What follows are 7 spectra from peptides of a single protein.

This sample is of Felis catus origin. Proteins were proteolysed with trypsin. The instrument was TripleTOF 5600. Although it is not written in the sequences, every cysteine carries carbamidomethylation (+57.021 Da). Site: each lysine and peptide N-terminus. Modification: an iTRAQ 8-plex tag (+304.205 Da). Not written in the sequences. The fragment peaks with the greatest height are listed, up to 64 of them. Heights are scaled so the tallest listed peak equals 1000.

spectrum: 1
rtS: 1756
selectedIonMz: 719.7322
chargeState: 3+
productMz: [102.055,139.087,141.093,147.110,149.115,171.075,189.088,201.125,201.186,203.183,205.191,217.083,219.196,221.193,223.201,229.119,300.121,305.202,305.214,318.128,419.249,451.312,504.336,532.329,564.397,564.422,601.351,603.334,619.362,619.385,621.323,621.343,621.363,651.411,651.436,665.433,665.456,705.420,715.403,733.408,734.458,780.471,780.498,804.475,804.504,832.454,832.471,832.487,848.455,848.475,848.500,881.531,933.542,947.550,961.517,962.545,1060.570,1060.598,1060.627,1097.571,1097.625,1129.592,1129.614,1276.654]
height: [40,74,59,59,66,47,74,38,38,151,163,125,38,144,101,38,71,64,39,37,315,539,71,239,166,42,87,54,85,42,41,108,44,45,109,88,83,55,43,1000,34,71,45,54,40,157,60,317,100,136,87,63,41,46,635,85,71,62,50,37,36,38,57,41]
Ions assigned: y1 +K = 451.312 | y2 +I = 564.397 | y3 +T = 665.456 | y4 +D = 780.471 | y5 +T = 881.531 | y7 +SE = 1097.571 | b1 +N = 419.249 | b2 +L = 532.329 | b3 +S = 619.362 | b4 +N = 733.408 | b5 +V = 832.487 | b6 +E = 961.517 | b7 +V = 1060.598 | b9 +SE = 1276.654 | b3-H2O = 601.351 | b4-H2O = 715.403 | b8-H2O = 1129.614 | a2 = 504.336 | a5 = 804.475 | internal VE = 229.119 | internal SET = 318.128 | immonium E = 102.055
First choice: NLSNVEVSETDTIK
How sure: 0.99

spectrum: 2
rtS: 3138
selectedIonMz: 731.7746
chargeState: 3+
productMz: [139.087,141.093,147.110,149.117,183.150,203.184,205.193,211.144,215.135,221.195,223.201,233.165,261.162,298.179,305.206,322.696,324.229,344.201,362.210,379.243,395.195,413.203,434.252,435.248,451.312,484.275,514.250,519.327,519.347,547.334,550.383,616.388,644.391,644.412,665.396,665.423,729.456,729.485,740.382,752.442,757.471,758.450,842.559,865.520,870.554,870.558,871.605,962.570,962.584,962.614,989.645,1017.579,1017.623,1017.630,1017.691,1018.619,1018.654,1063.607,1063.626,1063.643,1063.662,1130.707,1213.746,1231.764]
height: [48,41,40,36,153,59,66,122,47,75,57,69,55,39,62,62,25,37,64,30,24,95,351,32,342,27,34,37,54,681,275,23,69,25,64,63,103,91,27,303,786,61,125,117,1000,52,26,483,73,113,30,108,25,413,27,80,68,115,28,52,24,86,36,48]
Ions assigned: y1 +K = 451.312 | y2 +V = 550.383 | y3 +D = 665.423 | y4 +S = 752.442 | y5 +L = 865.520 | y6 +P = 962.584 | y7 +T = 1063.626 | b1 +E = 434.252 | b2 +L = 547.334 | b3 +P = 644.391 | b4 +L = 757.471 | b5 +I = 870.558 | b6 +F = 1017.630 | b7 +I = 1130.707 | b8 +T = 1231.764 | b8-H2O = 1213.746 | a2 = 519.347 | a3 = 616.388 | a5 = 842.559 | internal LP-CO = 183.150 | internal LP = 211.144 | internal LPL = 324.229 | internal PLSD = 413.203
First choice: ELPLIFITPLSDVK
How sure: 0.99

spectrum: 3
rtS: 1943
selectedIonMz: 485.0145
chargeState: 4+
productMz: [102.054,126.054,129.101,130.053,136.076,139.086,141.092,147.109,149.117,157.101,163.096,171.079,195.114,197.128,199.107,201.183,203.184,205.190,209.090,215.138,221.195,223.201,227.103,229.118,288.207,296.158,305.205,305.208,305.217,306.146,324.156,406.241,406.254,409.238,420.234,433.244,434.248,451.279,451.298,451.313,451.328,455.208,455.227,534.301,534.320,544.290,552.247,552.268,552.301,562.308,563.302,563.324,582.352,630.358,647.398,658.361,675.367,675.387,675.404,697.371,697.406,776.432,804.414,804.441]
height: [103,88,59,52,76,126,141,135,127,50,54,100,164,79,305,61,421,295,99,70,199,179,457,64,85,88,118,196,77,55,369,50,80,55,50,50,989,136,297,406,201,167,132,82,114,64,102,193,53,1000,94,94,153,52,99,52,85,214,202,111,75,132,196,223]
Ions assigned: y1 +K = 451.313 | y2 +M = 582.352 | y3 +D = 697.371 | b1 +E = 434.248 | b2 +Q = 562.308 | b3 +L = 675.404 | b4 +E = 804.441 | b2-H2O = 544.290 | b3-NH3 = 658.361 | a1 = 406.254 | a2 = 534.320 | a3 = 647.398 | a4 = 776.432 | internal PEID = 455.208 | immonium E = 102.054 | tag ion = 305.208
First choice: EQLEPPEIDMK
How sure: 0.99

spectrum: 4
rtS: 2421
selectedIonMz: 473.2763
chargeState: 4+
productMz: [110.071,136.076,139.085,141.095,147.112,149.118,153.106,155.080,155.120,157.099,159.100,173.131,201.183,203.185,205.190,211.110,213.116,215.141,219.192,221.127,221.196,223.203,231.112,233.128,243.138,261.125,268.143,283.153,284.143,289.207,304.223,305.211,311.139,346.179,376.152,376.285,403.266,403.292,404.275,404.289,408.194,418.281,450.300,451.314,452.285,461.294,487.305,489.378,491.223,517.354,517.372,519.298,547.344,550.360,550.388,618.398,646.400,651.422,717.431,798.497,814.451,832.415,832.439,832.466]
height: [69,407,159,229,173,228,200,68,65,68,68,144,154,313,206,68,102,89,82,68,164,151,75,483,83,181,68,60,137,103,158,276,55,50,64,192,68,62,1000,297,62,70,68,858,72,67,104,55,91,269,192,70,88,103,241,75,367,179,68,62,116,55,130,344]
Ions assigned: y1 +K = 451.314 | y2 +V = 550.388 | y3 +T = 651.422 | y4 +F = 798.497 | b1 +V = 404.275 | b2 +L = 517.372 | b3 +E = 646.400 | b4 +A = 717.431 | b5 +D = 832.466 | b5-H2O = 814.451 | a1 = 376.285 | a2 = 489.378 | a3 = 618.398 | immonium Y = 136.076 | tag ion = 305.211
First choice: VLEADPYFTVK
How sure: 0.99

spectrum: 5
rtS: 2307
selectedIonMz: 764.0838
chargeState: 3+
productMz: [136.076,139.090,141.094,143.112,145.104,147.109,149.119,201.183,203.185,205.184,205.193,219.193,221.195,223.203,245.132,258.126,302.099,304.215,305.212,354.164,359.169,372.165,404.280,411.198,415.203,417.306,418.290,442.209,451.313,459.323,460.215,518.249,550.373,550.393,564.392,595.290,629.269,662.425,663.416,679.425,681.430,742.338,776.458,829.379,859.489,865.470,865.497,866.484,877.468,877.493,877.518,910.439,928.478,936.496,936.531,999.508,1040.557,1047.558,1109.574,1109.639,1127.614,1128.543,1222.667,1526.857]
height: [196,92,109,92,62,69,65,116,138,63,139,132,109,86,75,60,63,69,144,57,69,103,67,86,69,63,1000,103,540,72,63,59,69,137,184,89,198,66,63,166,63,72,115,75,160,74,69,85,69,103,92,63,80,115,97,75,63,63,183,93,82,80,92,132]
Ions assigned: y1 +K = 451.313 | y2 +L = 564.392 | y3 +D = 679.425 | y5 +GE = 865.497 | y6 +A = 936.531 | b1 +L = 418.290 | b3 +PF = 662.425 | b4 +N = 776.458 | b5 +T = 877.518 | b6 +Y = 1040.557 | b7 +S = 1127.614 | y7-NH3 = 1047.558 | y14-NH3 2+ = 928.478 | b5-H2O = 859.489 | b7-H2O = 1109.574 | internal GED = 302.099 | internal PFN = 359.169 | internal PFNT = 460.215 | immonium Y = 136.076 | tag ion = 305.212
First choice: LPFNTYSVQAGEDLK
How sure: 0.99

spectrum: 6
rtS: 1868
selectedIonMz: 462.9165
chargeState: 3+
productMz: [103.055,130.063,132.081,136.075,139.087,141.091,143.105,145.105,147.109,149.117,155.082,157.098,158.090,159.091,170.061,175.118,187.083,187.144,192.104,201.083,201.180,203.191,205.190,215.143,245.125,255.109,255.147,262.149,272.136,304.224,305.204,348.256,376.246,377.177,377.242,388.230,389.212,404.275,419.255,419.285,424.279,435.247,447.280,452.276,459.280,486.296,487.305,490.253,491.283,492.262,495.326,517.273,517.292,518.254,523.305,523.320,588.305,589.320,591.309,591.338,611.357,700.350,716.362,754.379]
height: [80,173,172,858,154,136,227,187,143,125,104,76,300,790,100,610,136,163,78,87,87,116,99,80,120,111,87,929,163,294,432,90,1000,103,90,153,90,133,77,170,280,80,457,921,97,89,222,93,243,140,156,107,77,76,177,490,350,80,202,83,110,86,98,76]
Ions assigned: y1 +R = 175.118 | y2 +S = 262.149 | y3 +D = 377.177 | y4 +I = 490.253 | y5 +T = 591.309 | y6 +Y = 754.379 | b1 +A = 376.246 | b2 +A = 447.280 | y1-NH3 = 158.090 | y2-NH3 = 245.125 | a1 = 348.256 | a2 = 419.285 | immonium Y = 136.075 | immonium W = 159.091
First choice: AAWYTIDSR
How sure: 0.99

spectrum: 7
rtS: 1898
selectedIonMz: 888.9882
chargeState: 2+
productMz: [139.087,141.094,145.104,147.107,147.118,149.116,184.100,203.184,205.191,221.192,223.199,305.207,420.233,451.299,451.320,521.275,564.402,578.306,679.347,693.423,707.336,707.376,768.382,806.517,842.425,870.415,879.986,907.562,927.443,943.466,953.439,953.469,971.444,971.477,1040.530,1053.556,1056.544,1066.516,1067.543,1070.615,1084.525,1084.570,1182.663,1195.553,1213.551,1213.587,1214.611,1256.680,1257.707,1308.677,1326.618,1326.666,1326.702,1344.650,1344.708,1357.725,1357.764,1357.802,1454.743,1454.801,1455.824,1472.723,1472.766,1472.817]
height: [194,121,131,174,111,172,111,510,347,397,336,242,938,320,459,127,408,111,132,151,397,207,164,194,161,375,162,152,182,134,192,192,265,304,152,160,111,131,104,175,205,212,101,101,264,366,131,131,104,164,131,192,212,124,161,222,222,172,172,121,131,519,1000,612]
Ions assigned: y1 +K = 451.320 | y2 +L = 564.402 | y4 +LE = 806.517 | y5 +T = 907.562 | y6 +Y = 1070.615 | y8 +GE = 1256.680 | y9 +T = 1357.764 | b1 +D = 420.233 | b2 +T = 521.275 | b3 +G = 578.306 | b4 +E = 707.336 | b5 +Y = 870.415 | b6 +T = 971.477 | b7 +L = 1084.525 | b8 +E = 1213.587 | b9 +L = 1326.666 | y7-NH3 = 1182.663 | b6-H2O = 953.439 | b7-H2O = 1066.516 | b8-H2O = 1195.553 | b9-H2O = 1308.677 | a6 = 943.466 | a7 = 1056.544 | prec-H2O 2+ = 879.986
First choice: DTGEYTLELK
How sure: 0.99

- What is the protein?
  Titin (TTN, A0ABI8A553).